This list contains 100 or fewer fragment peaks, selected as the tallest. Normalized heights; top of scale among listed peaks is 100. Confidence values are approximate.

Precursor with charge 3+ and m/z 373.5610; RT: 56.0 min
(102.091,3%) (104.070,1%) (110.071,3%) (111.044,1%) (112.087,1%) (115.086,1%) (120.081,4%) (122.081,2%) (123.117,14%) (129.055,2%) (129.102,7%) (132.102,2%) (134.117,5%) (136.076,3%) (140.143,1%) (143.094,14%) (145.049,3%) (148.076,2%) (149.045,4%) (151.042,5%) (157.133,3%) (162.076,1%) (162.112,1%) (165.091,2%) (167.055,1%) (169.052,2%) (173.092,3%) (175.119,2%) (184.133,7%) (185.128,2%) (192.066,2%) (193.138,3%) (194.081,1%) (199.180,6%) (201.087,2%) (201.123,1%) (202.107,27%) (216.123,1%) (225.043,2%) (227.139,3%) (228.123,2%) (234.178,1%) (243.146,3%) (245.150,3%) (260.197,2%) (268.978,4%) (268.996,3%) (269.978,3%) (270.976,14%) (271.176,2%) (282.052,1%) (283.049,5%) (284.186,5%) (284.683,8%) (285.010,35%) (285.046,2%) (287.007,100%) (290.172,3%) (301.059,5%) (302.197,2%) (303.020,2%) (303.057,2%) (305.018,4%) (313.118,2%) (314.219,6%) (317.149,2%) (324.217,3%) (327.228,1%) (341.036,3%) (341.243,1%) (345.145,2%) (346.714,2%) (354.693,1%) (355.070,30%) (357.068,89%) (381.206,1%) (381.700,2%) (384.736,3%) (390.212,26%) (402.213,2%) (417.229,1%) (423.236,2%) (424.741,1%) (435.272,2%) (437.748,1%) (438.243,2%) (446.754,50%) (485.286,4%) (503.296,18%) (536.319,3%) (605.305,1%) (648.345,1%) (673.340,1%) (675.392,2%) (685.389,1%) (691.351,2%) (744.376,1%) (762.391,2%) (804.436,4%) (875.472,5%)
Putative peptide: ILAERTFRL (near certain)
Mods: none; Matched intensity: 17%; Backbone bonds with an ion: 6 of 8; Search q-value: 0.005; From protein: TBC1 domain family member 8 (TBC1D8, O95759); Location: 879-887
Fragment ions: 112.087 = Imm-R-17; 120.081 = Imm-F; 132.102 = y1; 199.180 = a2; 271.176 = y2-17; 346.714 = y5^2+; 435.272 = y3; 437.748 = y7-18^2+; 438.243 = y7-17^2+; 446.754 = y7^2+; 485.286 = b8-18^2+; 503.296 = y8^2+; 536.319 = y4; 675.392 = y5-17; 804.436 = y6-17; 875.472 = y7-17

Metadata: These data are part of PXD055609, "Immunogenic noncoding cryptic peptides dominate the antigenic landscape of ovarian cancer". The sample was prepared from Homo sapiens. Sample conditions: clinical group: metastatic ovarian cancer; extract: HLA class I immunopeptidome. Protease: none. How were the spectra acquired? On Orbitrap Eclipse, using HCD.